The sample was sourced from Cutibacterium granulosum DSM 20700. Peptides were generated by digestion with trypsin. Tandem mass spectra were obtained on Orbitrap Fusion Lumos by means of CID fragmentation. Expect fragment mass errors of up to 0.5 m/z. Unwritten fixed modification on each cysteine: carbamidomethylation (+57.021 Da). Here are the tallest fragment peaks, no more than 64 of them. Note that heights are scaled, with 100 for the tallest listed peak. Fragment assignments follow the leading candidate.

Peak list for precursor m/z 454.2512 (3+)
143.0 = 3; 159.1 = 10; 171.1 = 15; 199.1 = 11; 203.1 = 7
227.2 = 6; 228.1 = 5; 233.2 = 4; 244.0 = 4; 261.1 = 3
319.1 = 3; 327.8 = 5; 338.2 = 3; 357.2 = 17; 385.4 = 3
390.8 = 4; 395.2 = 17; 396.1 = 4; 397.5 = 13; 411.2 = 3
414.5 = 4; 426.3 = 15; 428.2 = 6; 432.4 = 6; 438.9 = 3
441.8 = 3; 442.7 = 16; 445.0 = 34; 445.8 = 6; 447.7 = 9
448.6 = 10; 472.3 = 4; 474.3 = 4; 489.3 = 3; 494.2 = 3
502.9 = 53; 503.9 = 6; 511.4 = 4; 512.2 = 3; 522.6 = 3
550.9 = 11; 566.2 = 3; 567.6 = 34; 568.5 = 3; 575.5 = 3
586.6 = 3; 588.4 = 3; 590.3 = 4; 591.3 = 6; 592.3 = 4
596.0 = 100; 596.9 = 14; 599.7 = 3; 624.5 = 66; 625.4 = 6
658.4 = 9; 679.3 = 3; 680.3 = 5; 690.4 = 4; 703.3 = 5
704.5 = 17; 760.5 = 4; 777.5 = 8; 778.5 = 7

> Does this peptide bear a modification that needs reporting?
No modification to report.

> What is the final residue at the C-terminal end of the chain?
Arginine, written R.

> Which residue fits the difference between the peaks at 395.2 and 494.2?
Between the peaks lies a gap of 99.0, matching valine (V), for which the residue mass is 99.1.

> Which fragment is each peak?
338.2 y2+ +YR | 395.2 y3+ +G | 494.2 y4+ +V | 680.3 y6+ +GE | 777.5 y7+ +P | 502.9 y9++ +VK | 596.0 y10++ +W | 397.5 y10+++ | 624.5 y11++ +G | 171.1 b2+ +LG | 357.2 b3+ +W | 448.6 prec-H2O+++ | 159.1 imm(W) | 396.1 y3+ M+1

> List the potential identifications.
LGWVKPGEVGYR
Match confidence: 99%

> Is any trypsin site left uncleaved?
Missed sites: 0.

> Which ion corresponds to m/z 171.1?
Peak at m/z 171.1, assigned b2+: the first 2 residues (LG), charge 1+.